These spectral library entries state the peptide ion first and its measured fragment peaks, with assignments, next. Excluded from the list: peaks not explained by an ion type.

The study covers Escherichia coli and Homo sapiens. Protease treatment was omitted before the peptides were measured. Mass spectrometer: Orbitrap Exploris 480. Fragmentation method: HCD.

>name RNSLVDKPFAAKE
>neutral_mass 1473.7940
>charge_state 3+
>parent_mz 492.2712
No.,Ion m/z,Relative,assignment
1,685.364,100,b6
2,570.338,55,b5
3,662.351,53,y6
4,148.061,44,y1
5,120.081,43,immonium F
6,471.269,42,b4
7,813.460,38,b7
8,331.679,27,y6²⁺
9,316.169,27,int(PFA)
10,565.301,25,y5
11,515.300,22,int(PFAAK)
12,130.050,19,y1-H2O
13,358.183,17,b3
14,418.232,16,y4
15,276.156,15,y2
16,664.376,14,b12²⁺
17,600.333,14,b11²⁺
Chance of being right: 0.99

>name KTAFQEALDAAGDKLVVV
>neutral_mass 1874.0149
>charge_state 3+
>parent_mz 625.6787
No.,Ion m/z,Relative,assignment
1,120.081,100,immonium F
2,780.407,32,b15²⁺
3,118.086,32,y1
4,776.396,30,b7
5,217.156,25,y2
6,1004.505,23,b9
7,705.353,20,b6
8,829.939,17,b16²⁺
9,889.480,16,b8
10,1318.633,14,b13
11,1075.545,13,b10
12,1146.585,13,b11
Chance of being right: 0.99

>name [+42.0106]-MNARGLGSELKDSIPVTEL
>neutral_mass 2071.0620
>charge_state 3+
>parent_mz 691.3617
No.,Ion m/z,Relative,assignment
1,1071.525,100,b10
2,243.134,84,y2-H2O
3,231.098,79,int(TE)
4,958.441,68,b9
5,197.129,57,int(PV)
6,280.166,50,int(SIP-H2O)
7,169.134,46,int(PV-CO)
8,203.103,45,int(TE-CO)
9,701.342,43,b13²⁺
10,685.345,42,b6
11,657.828,39,b12²⁺
12,757.886,38,b14²⁺
13,132.102,30,y1
14,558.315,30,y5
15,748.882,25,b14-H2O²⁺
16,742.368,20,b7
17,362.193,19,y3
18,829.400,18,b8
19,298.177,18,int(SIP)
20,173.128,17,int(SI-CO)
21,897.466,16,b17-H2O²⁺
22,201.123,16,int(SI)
23,1514.764,14,b14
24,1314.648,13,b12
25,427.219,13,int(PVTE)
26,261.145,13,y2
27,1199.625,13,b11
28,213.087,12,int(TE-H2O)
29,515.235,12,b4
30,1043.526,11,a10
31,855.952,11,b16²⁺
32,806.406,10,b15²⁺
33,846.934,9,b16-H2O²⁺
34,344.182,8,y3-H2O
Chance of being right: 0.99

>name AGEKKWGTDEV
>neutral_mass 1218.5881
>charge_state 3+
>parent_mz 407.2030
No.,Ion m/z,Relative,assignment
1,487.241,100,b9²⁺
2,118.086,72,y1
3,537.765,41,y9-NH3²⁺
4,129.066,26,b2
5,159.092,20,immonium W
6,478.234,17,b9-H2O²⁺
7,551.760,16,b10²⁺
8,543.257,15,b10-H2O²⁺ isotope
9,542.754,14,b10-H2O²⁺
10,420.723,11,b8-H2O²⁺
11,858.450,10,b8
12,229.119,10,y2-H2O
13,429.727,9,b8²⁺
14,700.379,7,b6
15,973.472,7,b9
16,514.296,7,b5
Chance of being right: 0.99